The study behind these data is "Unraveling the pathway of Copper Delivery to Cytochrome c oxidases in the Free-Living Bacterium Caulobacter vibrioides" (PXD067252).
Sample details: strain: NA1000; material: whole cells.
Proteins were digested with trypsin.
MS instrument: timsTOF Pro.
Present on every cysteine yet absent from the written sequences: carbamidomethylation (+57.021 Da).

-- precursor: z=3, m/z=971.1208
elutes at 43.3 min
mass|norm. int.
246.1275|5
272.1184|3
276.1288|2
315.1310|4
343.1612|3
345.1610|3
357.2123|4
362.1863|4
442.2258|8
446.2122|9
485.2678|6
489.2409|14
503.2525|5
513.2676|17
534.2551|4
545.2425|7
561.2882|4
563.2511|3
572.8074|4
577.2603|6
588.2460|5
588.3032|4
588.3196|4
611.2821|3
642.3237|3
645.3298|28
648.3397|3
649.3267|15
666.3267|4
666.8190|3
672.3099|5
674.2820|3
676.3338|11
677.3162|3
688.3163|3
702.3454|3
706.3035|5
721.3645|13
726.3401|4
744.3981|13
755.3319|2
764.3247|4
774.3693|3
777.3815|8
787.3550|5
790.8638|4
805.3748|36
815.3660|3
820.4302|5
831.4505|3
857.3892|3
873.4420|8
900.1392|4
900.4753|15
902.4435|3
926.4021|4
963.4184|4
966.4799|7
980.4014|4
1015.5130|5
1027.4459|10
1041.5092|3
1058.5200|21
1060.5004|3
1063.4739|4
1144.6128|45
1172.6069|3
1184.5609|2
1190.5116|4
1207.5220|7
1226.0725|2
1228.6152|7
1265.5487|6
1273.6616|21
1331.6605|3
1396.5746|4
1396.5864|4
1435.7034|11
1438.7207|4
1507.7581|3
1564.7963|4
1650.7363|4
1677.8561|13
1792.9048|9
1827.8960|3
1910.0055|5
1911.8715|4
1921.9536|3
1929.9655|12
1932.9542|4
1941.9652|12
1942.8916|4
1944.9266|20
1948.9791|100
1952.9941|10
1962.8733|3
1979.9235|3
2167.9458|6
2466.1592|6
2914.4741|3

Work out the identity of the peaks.
489.2409 (y4) | 588.3032 (y5) | 645.3298 (y6) | 744.3981 (y7) | 873.4420 (y8) | 1058.5200 (y10) | 1331.6605 (y12) | 666.3267 (y12 2+) | 2466.1592 (y23) | 345.1610 (b3) | 446.2122 (b4) | 672.3099 (b6) | 857.3892 (b8) | 1265.5487 (b12) | 1396.5864 (b13) | 2167.9458 (b20) | 1041.5092 (y10-NH3) | 926.4021 (b9-H2O) | 1027.4459 (b10-H2O) | 1190.5116 (b11-H2O) | 246.1275 (a2) | 315.1310 (EGQ internal) | 343.1612 (VQD internal)

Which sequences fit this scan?
CLATPEGQSTYGMIACIGQEVGVQDAR, 99%

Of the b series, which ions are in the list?
b3, b4, b6, b8, b12, b13 and b20.